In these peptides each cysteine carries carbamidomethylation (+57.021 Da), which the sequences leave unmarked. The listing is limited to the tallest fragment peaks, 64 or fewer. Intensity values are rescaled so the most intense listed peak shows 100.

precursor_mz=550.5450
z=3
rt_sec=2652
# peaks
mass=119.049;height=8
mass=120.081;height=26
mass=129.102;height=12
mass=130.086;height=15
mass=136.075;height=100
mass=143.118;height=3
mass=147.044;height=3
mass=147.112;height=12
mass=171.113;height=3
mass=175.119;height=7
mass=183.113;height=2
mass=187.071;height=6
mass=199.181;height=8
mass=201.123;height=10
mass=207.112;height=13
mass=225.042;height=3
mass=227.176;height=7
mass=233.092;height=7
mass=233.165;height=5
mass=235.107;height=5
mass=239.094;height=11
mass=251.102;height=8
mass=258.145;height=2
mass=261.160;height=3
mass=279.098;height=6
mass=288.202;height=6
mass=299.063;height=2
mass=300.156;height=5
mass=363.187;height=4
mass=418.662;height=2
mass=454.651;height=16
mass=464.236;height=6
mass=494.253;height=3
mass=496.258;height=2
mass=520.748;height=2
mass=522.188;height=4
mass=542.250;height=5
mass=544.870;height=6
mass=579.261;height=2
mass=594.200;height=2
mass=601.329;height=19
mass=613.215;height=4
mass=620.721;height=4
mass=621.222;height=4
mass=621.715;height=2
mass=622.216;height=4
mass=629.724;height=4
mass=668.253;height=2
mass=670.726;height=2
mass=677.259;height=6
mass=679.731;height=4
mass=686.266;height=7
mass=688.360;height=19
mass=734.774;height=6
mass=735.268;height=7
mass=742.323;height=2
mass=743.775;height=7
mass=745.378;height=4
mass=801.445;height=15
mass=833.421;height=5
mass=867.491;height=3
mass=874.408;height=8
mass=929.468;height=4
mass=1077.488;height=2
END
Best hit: YDLFSEDYDTSEK with a calcium ion in place of two protons (+37.947 Da); the site is not settled - 90%
Source protein: Synaptojanin-1 (Synj1, Q8CHC4) | Taxon: Mus musculus | Precursor neutral mass: 1648.613 Da
Fragment ions: 136.075 [Imm-Y], 120.081 [Imm-F], 130.086 [y1-NH3], 207.112 [int FS-CO], 129.102 [y1-H2O], 147.112 [y1], 251.102 [a2], 735.268 [y12-NH3++], 686.266 [y11++], 743.775 [y12++], 279.098 [b2], 734.774 [y12-H2O++], 544.870 [precursor-NH3+++], 464.236 [y4], 677.259 [y11-H2O++], 233.165 [int LF-CO], 235.107 [int FS], 621.222 [y10-H2O++ iso1], 363.187 [y3], 629.724 [y10++], 620.721 [y10-H2O++], 261.160 [int LF], 579.261 [y5], 742.323 [y6], 258.145 [y2-H2O]

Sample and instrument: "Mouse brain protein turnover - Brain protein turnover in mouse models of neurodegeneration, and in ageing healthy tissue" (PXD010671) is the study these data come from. The sample is from Mus musculus. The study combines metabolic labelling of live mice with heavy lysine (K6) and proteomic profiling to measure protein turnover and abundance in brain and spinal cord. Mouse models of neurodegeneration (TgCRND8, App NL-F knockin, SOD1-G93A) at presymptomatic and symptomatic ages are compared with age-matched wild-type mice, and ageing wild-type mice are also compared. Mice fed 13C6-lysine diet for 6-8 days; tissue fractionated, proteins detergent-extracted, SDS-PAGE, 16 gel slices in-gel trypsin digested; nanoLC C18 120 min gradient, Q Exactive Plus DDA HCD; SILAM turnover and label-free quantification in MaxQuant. The proteins were cleaved with trypsin. Fragmentation was done with HCD.